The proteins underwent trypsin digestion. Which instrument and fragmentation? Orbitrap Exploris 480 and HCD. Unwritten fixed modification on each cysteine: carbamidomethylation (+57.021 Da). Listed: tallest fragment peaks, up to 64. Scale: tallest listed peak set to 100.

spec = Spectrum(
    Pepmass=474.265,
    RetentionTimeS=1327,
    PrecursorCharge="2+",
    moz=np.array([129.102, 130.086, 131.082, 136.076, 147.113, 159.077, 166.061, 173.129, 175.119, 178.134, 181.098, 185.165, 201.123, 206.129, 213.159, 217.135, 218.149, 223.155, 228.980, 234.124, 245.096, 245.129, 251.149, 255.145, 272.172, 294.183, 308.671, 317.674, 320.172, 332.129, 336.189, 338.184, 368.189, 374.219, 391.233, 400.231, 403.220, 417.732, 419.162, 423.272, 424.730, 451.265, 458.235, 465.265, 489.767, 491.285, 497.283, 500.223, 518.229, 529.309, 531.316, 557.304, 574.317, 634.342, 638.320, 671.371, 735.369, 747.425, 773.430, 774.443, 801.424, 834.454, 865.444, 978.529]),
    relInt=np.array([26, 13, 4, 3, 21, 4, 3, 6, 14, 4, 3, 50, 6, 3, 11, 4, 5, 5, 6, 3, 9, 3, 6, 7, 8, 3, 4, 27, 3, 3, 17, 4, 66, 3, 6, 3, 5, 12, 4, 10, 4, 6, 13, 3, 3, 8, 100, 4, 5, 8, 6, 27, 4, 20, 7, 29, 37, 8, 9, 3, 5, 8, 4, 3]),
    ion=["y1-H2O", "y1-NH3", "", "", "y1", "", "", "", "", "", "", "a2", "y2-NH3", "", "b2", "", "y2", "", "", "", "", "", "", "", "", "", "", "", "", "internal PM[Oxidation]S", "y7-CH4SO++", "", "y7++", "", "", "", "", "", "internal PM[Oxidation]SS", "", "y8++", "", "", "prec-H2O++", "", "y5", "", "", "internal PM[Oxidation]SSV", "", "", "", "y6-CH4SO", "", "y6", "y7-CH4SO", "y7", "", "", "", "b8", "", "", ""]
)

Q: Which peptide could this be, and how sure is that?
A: VLPM[Oxidation]SSVAK
Posterior probability: 0.99
Competing matches: none in contention

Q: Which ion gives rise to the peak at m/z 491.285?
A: For m/z 491.285, the assignment is y5: the last 5 residues (SSVAK), charge 1+.

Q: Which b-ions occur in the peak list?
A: b2 and b8.